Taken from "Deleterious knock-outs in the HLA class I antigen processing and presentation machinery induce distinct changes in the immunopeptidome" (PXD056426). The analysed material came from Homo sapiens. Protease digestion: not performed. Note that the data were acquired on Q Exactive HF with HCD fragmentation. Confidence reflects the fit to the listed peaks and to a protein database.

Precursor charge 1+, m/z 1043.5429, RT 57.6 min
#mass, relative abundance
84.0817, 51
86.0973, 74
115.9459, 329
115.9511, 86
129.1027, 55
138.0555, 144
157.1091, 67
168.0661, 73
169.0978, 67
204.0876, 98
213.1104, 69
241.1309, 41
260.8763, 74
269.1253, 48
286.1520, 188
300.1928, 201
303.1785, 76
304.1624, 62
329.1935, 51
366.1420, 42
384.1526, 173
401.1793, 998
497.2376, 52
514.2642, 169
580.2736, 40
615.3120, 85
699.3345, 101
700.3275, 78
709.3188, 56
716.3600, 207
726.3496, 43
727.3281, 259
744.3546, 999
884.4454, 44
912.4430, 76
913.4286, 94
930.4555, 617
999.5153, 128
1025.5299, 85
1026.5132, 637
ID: REDITEPAI
Assignment confidence: almost certain, 99%
Next best: none
Modifications: none
Theoretical neutral mass: 1042.5295 Da
Matched intensity: 61%
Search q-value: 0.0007
Protein match: Catenin beta-1 (CTNNB1, P35222)
Species: Homo sapiens
Marked peaks:
- y3 +PAI, 300.1928
- b2 +RE, 286.1520
- b3 +D, 401.1793
- b4 +I, 514.2642
- b5 +T, 615.3120
- b6 +E, 744.3546
- b8 +PA, 912.4430
- b4-NH3, 497.2376
- b6-H2O, 726.3496
- b6-NH3, 727.3281
- a6, 716.3600
- a8, 884.4454
- parent-H2O, 1025.5299
- parent-NH3, 1026.5132
- internal PA, 169.0978
- L/I immonium, 86.0973